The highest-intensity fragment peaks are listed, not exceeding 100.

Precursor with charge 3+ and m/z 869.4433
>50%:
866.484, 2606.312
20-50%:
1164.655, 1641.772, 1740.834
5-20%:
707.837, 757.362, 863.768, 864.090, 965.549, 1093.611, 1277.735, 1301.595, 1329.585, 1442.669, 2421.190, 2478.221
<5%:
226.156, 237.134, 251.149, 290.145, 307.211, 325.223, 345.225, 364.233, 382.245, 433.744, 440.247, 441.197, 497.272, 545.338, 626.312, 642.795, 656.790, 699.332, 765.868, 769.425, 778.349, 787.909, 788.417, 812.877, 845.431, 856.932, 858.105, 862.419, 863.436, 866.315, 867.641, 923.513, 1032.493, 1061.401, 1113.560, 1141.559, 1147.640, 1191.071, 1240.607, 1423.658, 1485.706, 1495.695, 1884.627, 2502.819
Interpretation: KPVD(+57.02)EYKDC(+57.02)HLAQVPSHTVVAR
Match confidence: 0.30
Not ruled out: KPVDE(+57.02)YKDC(+57.02)HLAQVPSHTVVAR (0.25); (+57.02)-KPVDEYKDC(+57.02)HLAQVPSHTVVAR (0.15); something unlisted (0.30)
The peaks do not settle the modification site.
Ions assigned, assuming the first:
345.225: y3+
545.338: y5+
769.425: y7+
866.484: y8+
433.744: y8++
965.549: y9+
1093.611: y10+
1164.655: y11+
1277.735: y12+
787.909: y14++
845.431: y15++
1141.559: y19++
1191.071: y20++
2478.221: y21+
226.156: b2+
325.223: b3+
497.272: b4+
626.312: b5+
1032.493: b8+
1329.585: b10+
1442.669: b11+
757.362: b12++
1641.772: b13+
1740.834: b14+
1147.640: y11-NH3+
307.211: b3-H2O+
656.790: b10-NH3++
1495.695: b12-H2O+
812.877: b13-NH3++
862.419: b14-NH3++
1301.595: a10+
863.436: prec-H2O+++
863.768: prec-NH3+++
2606.312: prec+
251.149: HL internal
788.417: y14++ 13C

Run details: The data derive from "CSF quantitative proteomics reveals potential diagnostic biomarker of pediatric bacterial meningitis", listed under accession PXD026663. The origin of the sample is Homo sapiens. Sample conditions: material: cerebrospinal fluid. The digestion used trypsin. The data come from Q Exactive. Multiply charged fragments may be listed at their singly charged m/z, since the data were charge-deconvoluted.